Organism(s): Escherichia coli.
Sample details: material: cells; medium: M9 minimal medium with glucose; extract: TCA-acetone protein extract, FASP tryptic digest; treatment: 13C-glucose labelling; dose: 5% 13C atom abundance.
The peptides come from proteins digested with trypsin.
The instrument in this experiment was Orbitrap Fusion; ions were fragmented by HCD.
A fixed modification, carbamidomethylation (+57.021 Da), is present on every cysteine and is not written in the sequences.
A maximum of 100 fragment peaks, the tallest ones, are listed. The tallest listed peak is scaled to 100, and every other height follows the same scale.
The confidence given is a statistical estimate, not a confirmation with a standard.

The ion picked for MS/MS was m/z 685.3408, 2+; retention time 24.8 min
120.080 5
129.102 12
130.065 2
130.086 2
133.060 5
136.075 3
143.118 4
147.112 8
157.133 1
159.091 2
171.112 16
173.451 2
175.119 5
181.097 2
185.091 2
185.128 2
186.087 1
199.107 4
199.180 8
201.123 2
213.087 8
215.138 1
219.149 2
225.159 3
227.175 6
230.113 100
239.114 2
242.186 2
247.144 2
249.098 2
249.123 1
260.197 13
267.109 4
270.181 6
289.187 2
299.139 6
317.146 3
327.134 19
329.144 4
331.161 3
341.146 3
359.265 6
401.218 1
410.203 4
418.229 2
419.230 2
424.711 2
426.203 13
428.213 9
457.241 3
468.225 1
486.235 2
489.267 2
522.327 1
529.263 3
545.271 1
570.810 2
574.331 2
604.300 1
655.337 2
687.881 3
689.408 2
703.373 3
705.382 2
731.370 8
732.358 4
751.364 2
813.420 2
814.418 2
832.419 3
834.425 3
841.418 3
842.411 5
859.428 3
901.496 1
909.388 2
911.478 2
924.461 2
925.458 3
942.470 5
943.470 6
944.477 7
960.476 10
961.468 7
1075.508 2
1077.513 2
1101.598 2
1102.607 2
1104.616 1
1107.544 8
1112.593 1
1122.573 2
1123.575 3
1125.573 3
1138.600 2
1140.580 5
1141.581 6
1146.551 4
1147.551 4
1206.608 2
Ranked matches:
#1 KQEAPTWTPTPN 0.99
Mods: none
Calculated mass: 1368.6674 Da
Error: -0.2 ppm
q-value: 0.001
Species: Escherichia coli
Peptide ends: one end was not made by the enzyme
Order not shown by the fragments: K1-A4, P5-T6
Interpreted peaks:
mz,ion
133.060,y1+
230.113,y2+
331.161,y3+
428.213,y4+
529.263,y5+
457.241,b4+
655.337,b6+
841.418,b7+
942.470,b8+
1140.580,b10+
213.087,y2-NH3+
410.203,y4-H2O+
924.461,b8-H2O+
1122.573,b10-H2O+
813.420,a7+
329.144,int QEA
486.235,int PTWT
159.091,imm W
814.418,a7+ isotope
943.470,b8+ isotope
944.477,b8+ 2nd isotope
1123.575,b10-H2O+ isotope
1141.581,b10+ isotope